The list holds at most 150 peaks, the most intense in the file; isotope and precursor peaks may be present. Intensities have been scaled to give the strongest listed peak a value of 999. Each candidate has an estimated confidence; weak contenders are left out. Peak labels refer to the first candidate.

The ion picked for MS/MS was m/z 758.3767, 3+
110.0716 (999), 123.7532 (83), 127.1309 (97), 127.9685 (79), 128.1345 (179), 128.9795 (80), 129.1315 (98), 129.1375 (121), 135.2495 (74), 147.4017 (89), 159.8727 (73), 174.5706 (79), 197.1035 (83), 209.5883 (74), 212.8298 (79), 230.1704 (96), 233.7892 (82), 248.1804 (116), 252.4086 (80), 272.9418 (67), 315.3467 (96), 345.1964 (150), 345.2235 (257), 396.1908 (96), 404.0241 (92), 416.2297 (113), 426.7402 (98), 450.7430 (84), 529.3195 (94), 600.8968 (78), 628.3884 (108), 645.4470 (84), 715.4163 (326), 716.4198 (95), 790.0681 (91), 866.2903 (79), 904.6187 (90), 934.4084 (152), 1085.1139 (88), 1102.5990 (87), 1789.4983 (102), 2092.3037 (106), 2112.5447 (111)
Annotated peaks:
  345.22 y3+
  934.41 y8+
  345.20 b1+
  416.23 b2+
  529.32 b3+
  628.39 b4+
  715.42 b5+
  426.74 b6++
  110.07 imm H
  230.17 tag ion
  127.13 reporter ion
  128.13 reporter ion
  129.13 reporter ion
  129.14 reporter ion
  716.42 b5+ 13C
Top candidate: (tmt)-N(deam)ALVSHLDGTTPVC(mmts)EDIGR
Chance of being right: 90%
Alternatives: none found
Molecular formula: C92[13C]4H158N25[15N]O33S2
Share of listed intensity explained: 55%
Bonds covered: 8 of 18
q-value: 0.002
Source protein: Cytochrome b-c1 complex subunit 1, mitochondrial (UQCRC1, A0A5F9DIE5)
Location: 397-415
Taxon: Oryctolagus cuniculus
Observed mass: 2272.108 Da
Order taken from the database: L7-T11, P12-D16, I17-R19

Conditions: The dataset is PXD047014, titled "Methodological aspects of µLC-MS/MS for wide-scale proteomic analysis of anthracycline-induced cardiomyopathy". The sample originates from Oryctolagus cuniculus. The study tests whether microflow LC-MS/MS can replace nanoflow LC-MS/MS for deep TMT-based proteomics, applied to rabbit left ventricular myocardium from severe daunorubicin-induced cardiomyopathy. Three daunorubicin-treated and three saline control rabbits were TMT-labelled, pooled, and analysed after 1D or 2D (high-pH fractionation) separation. The peptides result from digestion with trypsin. Acquired on Q Exactive with HCD.